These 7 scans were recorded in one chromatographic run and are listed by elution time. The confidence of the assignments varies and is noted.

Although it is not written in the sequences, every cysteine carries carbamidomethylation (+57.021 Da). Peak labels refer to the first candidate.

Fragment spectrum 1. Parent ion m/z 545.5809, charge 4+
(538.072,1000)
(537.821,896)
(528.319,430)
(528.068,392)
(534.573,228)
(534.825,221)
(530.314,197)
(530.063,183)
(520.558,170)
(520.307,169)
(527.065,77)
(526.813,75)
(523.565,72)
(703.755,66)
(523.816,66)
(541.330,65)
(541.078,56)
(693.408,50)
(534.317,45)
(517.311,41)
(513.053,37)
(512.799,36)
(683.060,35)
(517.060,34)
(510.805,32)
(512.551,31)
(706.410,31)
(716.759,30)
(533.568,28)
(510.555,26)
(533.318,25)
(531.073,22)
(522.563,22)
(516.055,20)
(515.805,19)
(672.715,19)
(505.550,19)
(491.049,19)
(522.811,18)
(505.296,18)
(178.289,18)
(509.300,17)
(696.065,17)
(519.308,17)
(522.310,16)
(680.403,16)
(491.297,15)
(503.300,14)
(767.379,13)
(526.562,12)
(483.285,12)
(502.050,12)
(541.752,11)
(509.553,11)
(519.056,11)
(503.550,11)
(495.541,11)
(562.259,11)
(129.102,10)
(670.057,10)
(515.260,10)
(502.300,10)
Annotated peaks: none made
Suggested sequence: unknown

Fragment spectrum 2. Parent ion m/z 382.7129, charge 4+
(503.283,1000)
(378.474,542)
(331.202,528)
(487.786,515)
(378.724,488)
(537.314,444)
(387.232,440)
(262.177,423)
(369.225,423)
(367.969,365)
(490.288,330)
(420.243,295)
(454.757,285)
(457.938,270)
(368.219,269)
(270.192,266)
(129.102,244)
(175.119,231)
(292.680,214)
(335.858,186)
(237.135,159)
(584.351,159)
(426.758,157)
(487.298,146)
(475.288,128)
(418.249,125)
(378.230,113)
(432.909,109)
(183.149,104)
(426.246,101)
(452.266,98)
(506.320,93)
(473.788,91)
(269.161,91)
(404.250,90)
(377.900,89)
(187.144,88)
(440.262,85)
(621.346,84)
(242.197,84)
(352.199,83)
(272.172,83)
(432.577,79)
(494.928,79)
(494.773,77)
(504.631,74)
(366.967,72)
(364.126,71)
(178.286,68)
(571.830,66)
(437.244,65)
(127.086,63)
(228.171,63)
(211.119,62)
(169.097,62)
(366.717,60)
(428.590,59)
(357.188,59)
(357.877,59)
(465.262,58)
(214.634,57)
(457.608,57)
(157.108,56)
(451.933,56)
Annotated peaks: none made
Suggested sequence: none found

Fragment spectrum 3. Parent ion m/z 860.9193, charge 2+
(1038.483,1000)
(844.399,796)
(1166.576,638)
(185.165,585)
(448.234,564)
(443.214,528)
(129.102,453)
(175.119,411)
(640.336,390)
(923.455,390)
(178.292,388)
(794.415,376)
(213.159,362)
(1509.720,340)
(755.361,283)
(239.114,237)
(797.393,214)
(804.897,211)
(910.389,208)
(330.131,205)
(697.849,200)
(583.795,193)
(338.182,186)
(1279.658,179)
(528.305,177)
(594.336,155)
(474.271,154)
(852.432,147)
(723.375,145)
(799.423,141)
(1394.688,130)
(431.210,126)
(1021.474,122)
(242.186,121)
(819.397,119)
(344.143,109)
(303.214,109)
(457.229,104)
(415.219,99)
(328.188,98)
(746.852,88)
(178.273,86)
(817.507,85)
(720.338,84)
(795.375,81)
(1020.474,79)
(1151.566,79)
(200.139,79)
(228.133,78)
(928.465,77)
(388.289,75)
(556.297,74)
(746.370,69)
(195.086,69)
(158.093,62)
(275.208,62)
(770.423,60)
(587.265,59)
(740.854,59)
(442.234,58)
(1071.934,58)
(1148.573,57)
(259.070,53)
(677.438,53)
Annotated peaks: none made
Suggested sequence: unknown

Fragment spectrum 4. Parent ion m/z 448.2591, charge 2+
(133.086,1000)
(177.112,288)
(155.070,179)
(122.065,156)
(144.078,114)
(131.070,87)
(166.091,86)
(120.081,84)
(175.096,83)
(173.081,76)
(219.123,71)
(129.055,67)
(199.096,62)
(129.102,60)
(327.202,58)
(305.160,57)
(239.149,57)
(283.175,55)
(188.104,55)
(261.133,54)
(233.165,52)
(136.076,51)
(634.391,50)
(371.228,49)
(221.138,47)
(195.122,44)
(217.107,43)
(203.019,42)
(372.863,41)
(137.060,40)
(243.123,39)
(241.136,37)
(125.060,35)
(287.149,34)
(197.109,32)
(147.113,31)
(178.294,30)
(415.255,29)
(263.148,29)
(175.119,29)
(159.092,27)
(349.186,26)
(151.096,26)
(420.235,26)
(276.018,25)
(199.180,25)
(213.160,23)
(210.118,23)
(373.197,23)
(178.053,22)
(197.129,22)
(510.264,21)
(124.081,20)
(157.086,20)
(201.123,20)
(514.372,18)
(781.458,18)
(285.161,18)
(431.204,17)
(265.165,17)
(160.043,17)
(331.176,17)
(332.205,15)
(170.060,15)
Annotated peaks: none made
Suggested sequence: no reliable match

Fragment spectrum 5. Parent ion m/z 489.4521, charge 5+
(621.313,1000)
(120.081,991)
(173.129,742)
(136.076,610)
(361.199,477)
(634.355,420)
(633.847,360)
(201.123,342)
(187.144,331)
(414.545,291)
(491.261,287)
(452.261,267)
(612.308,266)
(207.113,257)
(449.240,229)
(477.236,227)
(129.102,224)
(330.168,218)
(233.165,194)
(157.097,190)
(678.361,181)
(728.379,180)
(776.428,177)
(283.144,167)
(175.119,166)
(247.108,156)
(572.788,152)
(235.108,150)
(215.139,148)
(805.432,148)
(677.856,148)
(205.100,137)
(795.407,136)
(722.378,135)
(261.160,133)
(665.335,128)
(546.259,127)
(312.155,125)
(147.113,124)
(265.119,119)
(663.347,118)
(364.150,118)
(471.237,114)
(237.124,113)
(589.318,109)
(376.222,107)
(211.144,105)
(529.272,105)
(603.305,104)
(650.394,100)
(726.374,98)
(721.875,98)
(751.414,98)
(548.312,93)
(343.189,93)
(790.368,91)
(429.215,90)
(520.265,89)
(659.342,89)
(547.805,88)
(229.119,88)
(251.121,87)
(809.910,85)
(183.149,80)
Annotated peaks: none made
Suggested sequence: no peptide assigned

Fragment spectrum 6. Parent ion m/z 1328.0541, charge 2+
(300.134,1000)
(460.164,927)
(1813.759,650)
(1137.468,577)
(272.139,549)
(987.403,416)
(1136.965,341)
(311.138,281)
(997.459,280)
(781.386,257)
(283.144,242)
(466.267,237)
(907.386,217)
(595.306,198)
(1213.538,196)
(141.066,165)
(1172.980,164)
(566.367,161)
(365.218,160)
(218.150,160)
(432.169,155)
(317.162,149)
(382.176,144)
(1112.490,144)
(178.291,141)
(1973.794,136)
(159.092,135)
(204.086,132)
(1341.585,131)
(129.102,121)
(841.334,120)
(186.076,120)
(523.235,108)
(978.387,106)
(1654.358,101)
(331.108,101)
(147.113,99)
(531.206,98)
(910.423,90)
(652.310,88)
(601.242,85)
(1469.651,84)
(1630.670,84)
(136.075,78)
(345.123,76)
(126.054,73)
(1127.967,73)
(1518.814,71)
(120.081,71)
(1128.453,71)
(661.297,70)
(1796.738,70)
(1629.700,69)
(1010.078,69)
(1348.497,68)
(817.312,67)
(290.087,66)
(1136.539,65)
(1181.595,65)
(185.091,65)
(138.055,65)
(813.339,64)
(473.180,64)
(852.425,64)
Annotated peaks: none made
Suggested sequence: unassigned

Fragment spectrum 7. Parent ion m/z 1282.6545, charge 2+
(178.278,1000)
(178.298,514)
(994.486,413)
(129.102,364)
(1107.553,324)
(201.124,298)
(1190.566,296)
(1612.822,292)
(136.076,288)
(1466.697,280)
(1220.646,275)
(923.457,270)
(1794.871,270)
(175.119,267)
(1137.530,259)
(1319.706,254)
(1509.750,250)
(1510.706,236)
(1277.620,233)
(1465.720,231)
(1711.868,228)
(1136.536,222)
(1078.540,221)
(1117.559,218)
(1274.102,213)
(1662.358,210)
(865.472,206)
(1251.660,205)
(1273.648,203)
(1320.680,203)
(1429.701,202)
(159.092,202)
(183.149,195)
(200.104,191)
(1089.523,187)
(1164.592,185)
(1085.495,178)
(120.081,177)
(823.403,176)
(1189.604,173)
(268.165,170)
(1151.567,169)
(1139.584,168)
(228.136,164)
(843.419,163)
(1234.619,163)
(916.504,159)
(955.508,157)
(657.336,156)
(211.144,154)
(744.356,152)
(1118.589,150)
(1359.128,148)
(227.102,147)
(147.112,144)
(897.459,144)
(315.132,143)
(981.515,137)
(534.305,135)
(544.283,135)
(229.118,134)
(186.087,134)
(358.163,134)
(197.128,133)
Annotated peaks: y1 +K (147.112) | y8 (865.472) | y12 (1251.660) | y14 +EE (1509.750) | y17 +GEV (1794.871) | b6 (657.336) | y1-18 (129.102) | y2-17 (201.124) | y12-17 (1234.619) | y21-17^2+ (1117.559) | parent-18^2+ (1273.648) | immonium F (120.081)
Suggested sequence: LVTVDEIGEVEESADITFATLNAK [60%]

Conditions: The sample was obtained from Mus musculus. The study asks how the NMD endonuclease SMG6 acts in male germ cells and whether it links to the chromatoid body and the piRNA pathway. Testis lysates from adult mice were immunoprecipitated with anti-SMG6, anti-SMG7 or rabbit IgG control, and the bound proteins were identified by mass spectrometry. Conditions of this sample: material: chromatoid body from testis; genotype: Smg6 germ-cell conditional knockout (Ngn3-Cre); extract: DDX4 immunoprecipitation (chromatoid body isolation). The digesting enzyme was trypsin. The mass spectrometer used was LTQ Orbitrap Elite, with HCD as the fragmentation method.